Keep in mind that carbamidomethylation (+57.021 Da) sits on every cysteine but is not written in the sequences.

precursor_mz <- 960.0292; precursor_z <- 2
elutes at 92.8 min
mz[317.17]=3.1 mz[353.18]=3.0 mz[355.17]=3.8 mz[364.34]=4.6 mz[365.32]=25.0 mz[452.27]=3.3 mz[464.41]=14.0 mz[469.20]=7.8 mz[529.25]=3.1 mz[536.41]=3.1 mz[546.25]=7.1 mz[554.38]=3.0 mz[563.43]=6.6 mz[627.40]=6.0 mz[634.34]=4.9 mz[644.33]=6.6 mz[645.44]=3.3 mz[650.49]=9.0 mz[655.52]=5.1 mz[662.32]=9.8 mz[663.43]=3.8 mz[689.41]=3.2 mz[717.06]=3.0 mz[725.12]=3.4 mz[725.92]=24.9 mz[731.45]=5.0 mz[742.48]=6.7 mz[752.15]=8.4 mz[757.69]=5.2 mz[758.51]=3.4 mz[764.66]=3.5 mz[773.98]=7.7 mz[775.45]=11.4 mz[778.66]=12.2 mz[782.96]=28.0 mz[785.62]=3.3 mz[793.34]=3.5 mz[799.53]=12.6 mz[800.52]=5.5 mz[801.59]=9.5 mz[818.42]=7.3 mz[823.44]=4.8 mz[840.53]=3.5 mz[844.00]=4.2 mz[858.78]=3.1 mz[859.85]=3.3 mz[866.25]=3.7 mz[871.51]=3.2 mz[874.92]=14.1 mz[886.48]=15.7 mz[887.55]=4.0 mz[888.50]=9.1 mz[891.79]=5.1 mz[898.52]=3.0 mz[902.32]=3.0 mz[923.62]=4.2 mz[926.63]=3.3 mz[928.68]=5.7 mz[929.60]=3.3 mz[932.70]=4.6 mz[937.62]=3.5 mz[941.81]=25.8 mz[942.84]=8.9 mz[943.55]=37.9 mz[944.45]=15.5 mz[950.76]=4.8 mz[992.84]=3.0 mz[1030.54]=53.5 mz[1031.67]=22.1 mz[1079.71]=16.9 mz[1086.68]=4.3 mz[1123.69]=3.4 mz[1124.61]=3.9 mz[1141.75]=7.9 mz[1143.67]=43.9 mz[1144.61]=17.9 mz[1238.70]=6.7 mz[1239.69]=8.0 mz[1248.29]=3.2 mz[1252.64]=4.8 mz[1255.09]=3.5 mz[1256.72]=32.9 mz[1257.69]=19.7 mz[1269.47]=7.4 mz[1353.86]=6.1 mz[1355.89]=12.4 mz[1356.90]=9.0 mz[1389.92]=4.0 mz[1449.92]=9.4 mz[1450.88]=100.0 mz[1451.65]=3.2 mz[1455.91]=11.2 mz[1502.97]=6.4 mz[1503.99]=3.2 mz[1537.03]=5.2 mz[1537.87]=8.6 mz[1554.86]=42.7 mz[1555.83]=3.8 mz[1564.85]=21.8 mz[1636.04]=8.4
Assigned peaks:
- y3, 365.32
- y4, 464.41
- y5, 563.43
- y6, 650.49
- y7, 778.66
- y10, 1079.71
- y11, 1239.69
- y12, 1353.86
- y13, 1450.88
- y13++, 725.92
- y14, 1564.85
- y14++, 782.96
- y15, 1636.04
- y16++, 874.92
- b8, 840.53
- b11, 1141.75
- b14, 1455.91
- b15, 1554.86
- b5-NH3, 452.27
- b7-H2O, 662.32
- b8-NH3, 823.44
- b11-H2O, 1123.69
- b11-NH3, 1124.61
- b12-NH3, 1252.64
- b15-NH3, 1537.87
- b15 isotope, 1555.83
Candidate: GIIANPNCSTIQSVVPLK(+8.01)
Confidence: 0.99
Modifications: a heavy SILAC label on K18
Formula: C77[13C]6H143N21[15N]2O26S
Monoisotopic mass: 1918.0437 Da
Precursor mass error: +0.1 ppm
Explained intensity: 39%
Bonds covered: 12 of 17
Protein: Aspartate-semialdehyde dehydrogenase (asd, A0A0H3KGC8)
Observed mass: 1918.044 Da
Order not shown by the fragments: G1-I2, S9-I11, P16-K18

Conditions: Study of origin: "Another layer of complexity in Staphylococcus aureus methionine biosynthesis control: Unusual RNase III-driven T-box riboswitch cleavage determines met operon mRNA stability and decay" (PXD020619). Taxon: Staphylococcus aureus subsp. aureus str. Newman. Proteins were cut into peptides with trypsin. Dissociation method: CID. Fragments were measured at unit resolution, so match them within 0.5 m/z.